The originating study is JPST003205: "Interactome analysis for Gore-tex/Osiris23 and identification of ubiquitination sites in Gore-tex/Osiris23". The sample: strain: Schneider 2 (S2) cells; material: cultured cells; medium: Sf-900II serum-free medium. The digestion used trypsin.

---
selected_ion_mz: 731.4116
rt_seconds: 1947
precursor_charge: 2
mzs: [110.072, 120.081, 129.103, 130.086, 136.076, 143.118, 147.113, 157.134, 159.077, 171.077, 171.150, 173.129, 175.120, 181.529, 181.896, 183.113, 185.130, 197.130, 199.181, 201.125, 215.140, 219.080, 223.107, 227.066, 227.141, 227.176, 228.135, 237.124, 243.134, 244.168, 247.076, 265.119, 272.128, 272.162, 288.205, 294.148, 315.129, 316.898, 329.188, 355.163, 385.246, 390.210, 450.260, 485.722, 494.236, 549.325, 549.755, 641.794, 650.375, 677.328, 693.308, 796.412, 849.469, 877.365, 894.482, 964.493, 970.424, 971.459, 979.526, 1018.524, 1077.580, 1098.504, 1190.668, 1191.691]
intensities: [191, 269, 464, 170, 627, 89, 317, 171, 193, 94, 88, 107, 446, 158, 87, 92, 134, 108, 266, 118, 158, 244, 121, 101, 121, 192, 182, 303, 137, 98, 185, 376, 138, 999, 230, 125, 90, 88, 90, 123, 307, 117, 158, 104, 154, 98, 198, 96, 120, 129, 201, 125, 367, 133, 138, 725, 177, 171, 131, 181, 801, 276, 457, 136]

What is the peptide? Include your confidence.
SAIILDAQTSTTLK
Estimated probability: 0.99

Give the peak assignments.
{"147.113": "y1", "549.325": "y5", "650.375": "y6", "849.469": "y8", "964.493": "y9", "1077.580": "y10", "1190.668": "y11", "159.077": "b2", "272.162": "b3", "385.246": "b4", "129.103": "y1-H2O", "130.086": "y1-NH3", "244.168": "a3", "315.129": "int DAQ"}

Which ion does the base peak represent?
The signal at m/z 272.162 is annotated b3: the first 3 residues (SAI), charge 1+.